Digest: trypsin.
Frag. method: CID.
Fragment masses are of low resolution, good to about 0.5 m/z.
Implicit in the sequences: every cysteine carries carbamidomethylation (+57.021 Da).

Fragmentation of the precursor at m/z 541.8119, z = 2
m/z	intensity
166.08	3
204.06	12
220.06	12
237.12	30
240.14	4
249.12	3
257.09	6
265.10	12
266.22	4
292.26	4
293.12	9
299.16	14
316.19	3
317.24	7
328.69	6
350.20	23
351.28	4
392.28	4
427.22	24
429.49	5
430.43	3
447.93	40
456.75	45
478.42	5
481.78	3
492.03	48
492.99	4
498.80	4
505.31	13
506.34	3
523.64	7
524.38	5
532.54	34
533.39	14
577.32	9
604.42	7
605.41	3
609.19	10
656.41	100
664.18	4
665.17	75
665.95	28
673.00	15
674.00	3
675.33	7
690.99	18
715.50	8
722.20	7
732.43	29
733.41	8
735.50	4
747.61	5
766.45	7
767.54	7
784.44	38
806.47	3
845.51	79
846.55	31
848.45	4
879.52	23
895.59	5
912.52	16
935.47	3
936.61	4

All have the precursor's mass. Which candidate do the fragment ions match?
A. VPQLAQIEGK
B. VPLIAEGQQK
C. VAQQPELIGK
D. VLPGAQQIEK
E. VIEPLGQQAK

Selected: C, VAQQPELIGK.

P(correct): 99%
Matched peaks: y2 (204.06) | y3 (317.24) | y6 (656.41) | y6++ (328.69) | y7 (784.44) | y8 (912.52) | y8++ (456.75) | b3 (299.16) | b4 (427.22) | b5 (524.38) | b8 (879.52) | b9 (936.61) | y8-H2O++ (447.93) | p-H2O++ (532.54)